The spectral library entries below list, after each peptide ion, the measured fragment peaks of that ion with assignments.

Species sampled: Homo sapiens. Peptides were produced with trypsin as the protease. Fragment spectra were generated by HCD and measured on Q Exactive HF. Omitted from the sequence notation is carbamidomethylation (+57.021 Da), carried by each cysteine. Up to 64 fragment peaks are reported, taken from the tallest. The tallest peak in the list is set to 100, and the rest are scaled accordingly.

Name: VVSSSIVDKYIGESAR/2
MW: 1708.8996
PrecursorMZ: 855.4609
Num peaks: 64
120.081 3
129.102 15
136.076 3 immonium Y
171.149 54 a2
175.119 17 y1
187.108 4 VS internal
199.144 35 b2
244.093 16 SSS-H2O internal
256.128 3
262.102 5 SSS internal
268.165 4 b3-H2O
282.180 5
286.176 13 b3
306.181 4
325.151 4
333.188 18 y3
337.185 4
343.160 10
343.197 3 VDK internal
355.196 11 b4-H2O
357.175 13
375.187 9 SSSI internal
406.208 3
414.235 3
424.218 13
438.235 4
442.232 23 b5-H2O
456.244 10
460.240 11 b5
462.231 4 y4
463.219 9 YIGE internal
474.254 12
519.251 38 y5
537.300 9
545.330 3 a6
555.313 13 b6-H2O
556.310 3
569.294 10 y10++
573.324 11 b6
625.841 8 y11++
632.338 31 y6
669.356 9 y12++
693.562 3
712.867 12 y13++
713.367 14 y13++ 13C
747.379 4 y14-H2O++
756.387 60 y14++
760.877 7
795.399 66 y7
805.921 20 y15++
837.454 4
846.459 14 p-H2O++
847.437 3
923.492 75 y8
1038.521 90 y9
1078.571 4 b10
1120.569 4 y10-NH3
1137.592 100 y10
1250.686 29 y11
1337.701 20 y12
1338.704 21 y12 13C
1424.724 17 y13
1425.748 10
1511.760 44 y14
Probability correct: 99%

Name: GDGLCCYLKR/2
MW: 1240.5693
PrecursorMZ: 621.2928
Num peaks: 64
86.097 96 immonium L/I
91.904 5
101.071 12
102.056 5
110.072 24
112.087 5 immonium R-NH3
120.081 23
127.050 16
129.102 40
130.065 4
130.087 10
133.043 27 immonium C(cam)
136.076 22 immonium Y
143.118 47 GL-CO internal
144.081 4
145.061 10 a2
147.113 15
171.113 9 GL internal
173.056 25 b2
175.119 75 y1
178.065 5
183.076 4
186.124 5
195.088 4
204.134 4
213.124 4
230.077 46 b3
235.107 5
240.135 12
275.173 12
285.156 4
286.188 4 y2-NH3
291.167 4
297.156 44
303.214 22 y2
315.168 19 a4
321.069 6 CC internal
343.162 9 b4
376.184 4
396.719 5
410.715 4
416.299 17 y3
418.718 9
440.732 18
441.704 9 y6-NH3++
450.213 29 y6++
484.133 5 CCY internal
501.268 17
506.755 11 y7++
535.269 28 y8++
579.363 25 y4
581.779 5
582.282 6
607.307 16
612.286 4 p-H2O++
612.789 6 p-H2O++ 13C
739.393 57 y5
762.405 12
808.411 6
832.414 9
882.389 5
899.423 100 y6
1012.508 4 y7
1013.513 4 y7 13C
Probability correct: 99%

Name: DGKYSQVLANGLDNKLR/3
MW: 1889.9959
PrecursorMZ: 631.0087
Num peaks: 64
130.087 17
136.076 51 immonium Y
143.118 14
147.113 13
159.092 10
173.128 24
175.119 66 y1
178.053 11
184.040 12
186.020 13
186.124 17 GK internal
201.124 33
204.135 13
210.025 37
215.138 11
216.099 14 SQ internal
228.135 12 QV internal
240.134 12
283.140 14 b3-H2O
299.026 10
332.004 69
389.025 28
390.035 37
464.217 11 b4
508.177 11
513.311 11 y4-NH3
519.274 12
530.342 42 y4
541.023 87
544.310 11
547.729 11
556.736 55
561.626 40
571.329 16
571.842 12
579.253 13
590.979 37
600.855 54
601.367 54
610.315 30
618.345 34
626.254 13
632.833 11
633.317 11
645.368 59 y5
662.278 12 b6-NH3
679.295 56
680.309 14
689.380 14
713.352 14
758.446 16 y6
760.368 12 b7-H2O
761.351 13 b7-NH3
778.373 73 b7
796.442 14
815.477 54 y7
912.481 16 y8-NH3
929.516 100 y8
983.530 26 y9-NH3
984.526 32
1000.553 100 y9
1002.579 20
1096.611 15 y10-NH3
1113.636 51 y10
Probability correct: 99%

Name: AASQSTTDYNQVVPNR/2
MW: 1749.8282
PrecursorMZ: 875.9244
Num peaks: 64
216.098 12
386.214 100 y3
485.284 32 y4
584.353 8 y5
641.113 9
658.492 9
683.579 10
684.448 11
686.393 12
692.271 19
700.824 15
712.975 16
717.180 10
718.075 9
736.215 18
737.805 16
744.997 10
749.683 10
751.933 16
752.798 14
753.987 9
754.636 13
757.700 9
761.708 11
763.128 13
768.743 17
769.536 10
773.929 10
774.031 11
774.247 11
774.407 16
774.673 9
775.099 20
775.790 19
778.684 18
779.012 9
784.351 14
785.672 13
787.056 10
787.962 18
791.025 9
792.068 16
793.031 11
800.806 11
803.073 11
808.436 9
811.323 9
815.329 11
818.096 17
826.437 13
827.462 11
829.087 10
835.701 12
841.234 10
878.711 9
890.796 9
897.036 10
907.903 10
989.517 15 y8
1067.189 9
1104.536 14 y9
1205.589 27 y10
1306.640 14 y11
1393.670 22 y12
Probability correct: 99%